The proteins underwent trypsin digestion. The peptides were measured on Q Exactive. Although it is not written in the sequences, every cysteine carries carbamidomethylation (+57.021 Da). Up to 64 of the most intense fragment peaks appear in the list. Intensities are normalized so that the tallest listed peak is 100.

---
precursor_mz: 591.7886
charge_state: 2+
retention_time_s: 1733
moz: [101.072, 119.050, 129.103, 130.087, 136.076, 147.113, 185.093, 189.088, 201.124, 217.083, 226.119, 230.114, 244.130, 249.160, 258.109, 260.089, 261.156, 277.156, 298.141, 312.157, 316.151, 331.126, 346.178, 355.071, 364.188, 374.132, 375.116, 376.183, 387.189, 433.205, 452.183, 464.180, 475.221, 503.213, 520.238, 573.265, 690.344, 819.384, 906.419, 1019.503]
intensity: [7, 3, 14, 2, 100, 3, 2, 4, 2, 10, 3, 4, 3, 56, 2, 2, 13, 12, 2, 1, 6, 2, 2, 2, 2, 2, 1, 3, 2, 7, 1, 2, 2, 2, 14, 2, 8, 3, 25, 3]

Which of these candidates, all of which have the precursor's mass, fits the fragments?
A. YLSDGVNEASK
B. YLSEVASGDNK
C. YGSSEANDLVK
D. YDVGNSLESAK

B, peptide YLSEVASGDNK. Match counts for b and y ions: 6 for A, 11 for B, 2 for C and 2 for D.

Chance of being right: 99%
Fragment ions: 129.103 y1-H2O, 130.087 y1-NH3, 136.076 immonium Y, 147.113 y1, 189.088 int. SE-CO, 201.124 int. LS, 217.083 int. SE, 244.130 y2-NH3, 249.160 a2, 260.089 int. SGD, 261.156 y2, 277.156 b2, 298.141 int. SEV-H2O, 316.151 int. SEV, 331.126 int. ASGD, 346.178 b3-H2O, 364.188 b3, 374.132 int. SGDN, 376.183 y3, 387.189 int. SEVA, 433.205 y4, 475.221 b4-H2O, 503.213 y5-NH3, 520.238 y5, 573.265 y6-H2O, 690.344 y7, 819.384 y8, 906.419 y9, 1019.503 y10